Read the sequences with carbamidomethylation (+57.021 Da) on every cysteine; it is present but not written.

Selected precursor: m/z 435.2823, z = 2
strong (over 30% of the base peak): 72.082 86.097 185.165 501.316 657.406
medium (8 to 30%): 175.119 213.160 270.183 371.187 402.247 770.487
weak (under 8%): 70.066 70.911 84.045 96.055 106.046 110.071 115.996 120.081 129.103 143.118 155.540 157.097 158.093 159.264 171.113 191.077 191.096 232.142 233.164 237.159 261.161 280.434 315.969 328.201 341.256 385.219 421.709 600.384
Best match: VLGVVGLGR
Certainty: almost certain
PTMs: none; Share of listed intensity explained: 83%; Cleavages seen: 7 of 8; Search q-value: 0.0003; Protein: D-3-phosphoglycerate dehydrogenase (serA1, A0ABY3YXS1); Species: Streptomyces rimosus; Neutral mass: 868.550 Da
Interpreted peaks:
- 72.08: immonium V
- 86.10: immonium L/I
- 129.10: int. GV-CO
- 143.12: int. LG-CO
- 157.10: int. GV
- 158.09: y1-NH3
- 171.11: int. LG
- 175.12: y1
- 185.17: a2
- 213.16: b2
- 232.14: y2
- 270.18: b3
- 328.20: y3-NH3
- 385.22: y4-NH3
- 402.25: y4
- 501.32: y5
- 600.38: y6
- 657.41: y7
- 770.49: y8

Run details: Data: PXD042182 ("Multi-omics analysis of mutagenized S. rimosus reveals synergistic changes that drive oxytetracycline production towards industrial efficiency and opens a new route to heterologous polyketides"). Organism(s): Streptomyces rimosus subsp. rimosus. Conditions of this sample: material: cells. The protease here was trypsin. Source instrument: Q Exactive HF. Fragments with a clear isotope pattern were recalculated as singly charged ions.